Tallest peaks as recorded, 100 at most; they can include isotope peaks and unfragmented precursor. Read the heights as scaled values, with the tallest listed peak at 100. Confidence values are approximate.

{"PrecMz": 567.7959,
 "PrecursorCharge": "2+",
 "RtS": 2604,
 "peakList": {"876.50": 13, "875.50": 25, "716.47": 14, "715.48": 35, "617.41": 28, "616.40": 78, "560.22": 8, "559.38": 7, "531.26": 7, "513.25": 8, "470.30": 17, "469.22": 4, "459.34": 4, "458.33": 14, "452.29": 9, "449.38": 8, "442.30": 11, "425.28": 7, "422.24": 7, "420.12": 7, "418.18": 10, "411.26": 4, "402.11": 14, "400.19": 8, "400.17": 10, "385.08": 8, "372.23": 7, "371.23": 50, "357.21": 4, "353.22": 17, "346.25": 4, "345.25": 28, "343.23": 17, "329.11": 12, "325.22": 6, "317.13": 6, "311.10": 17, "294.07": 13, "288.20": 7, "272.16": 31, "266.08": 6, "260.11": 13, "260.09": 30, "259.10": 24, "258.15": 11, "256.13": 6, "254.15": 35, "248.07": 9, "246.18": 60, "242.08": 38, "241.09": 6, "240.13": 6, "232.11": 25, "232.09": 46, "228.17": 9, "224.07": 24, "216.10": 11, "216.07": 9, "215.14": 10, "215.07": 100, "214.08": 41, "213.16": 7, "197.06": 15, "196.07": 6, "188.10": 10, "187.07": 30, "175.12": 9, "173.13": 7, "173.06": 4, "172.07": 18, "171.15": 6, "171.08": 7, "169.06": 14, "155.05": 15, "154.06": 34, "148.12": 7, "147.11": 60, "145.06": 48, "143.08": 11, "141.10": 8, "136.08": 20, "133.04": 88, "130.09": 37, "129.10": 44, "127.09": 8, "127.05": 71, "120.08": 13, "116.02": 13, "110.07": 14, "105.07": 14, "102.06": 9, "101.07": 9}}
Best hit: (+57.02)-DSC(+57.02)VGTLVVK (confidence 80%) / D(+57.02)SC(+57.02)VGTLVVK (confidence 5%)
The doubt is over which residue is modified.
Protein match: Complement C3 (C3, A0A9L0RG95) | Organism: Equus caballus | Precursor neutral mass: 1133.577 Da
Fragment assignments, assuming the first:
mz,ion
129.10,y1-H2O
130.09,y1-NH3
133.04,C(cam) immonium
145.06,a1
147.11,y1
148.12,y1 13C
173.06,b1
228.17,y2-H2O
232.09,a2
240.13,internal VGT-H2O
242.08,b2-H2O
246.18,y2
254.15,internal GTL-H2O
258.15,internal VGT
260.09,b2
272.16,internal GTL
317.13,internal C(+57.02)VG
345.25,y3
346.25,y3 13C
371.23,internal VGTL
372.23,internal VGTL 13C
402.11,b3-H2O
418.18,internal C(+57.02)VGT
420.12,b3
458.33,y4
459.34,y4 13C
559.38,y5
616.40,y6
617.41,y6 13C
875.50,y8
876.50,y8 13C

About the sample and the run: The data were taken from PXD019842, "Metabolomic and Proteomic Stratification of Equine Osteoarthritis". The sample material stems from Equus caballus. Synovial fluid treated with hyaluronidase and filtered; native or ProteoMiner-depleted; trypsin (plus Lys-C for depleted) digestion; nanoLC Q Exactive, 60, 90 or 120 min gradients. Sample conditions: material: synovial fluid; extract: ProteoMiner depleted. Enzyme: trypsin. Source instrument: Q Exactive.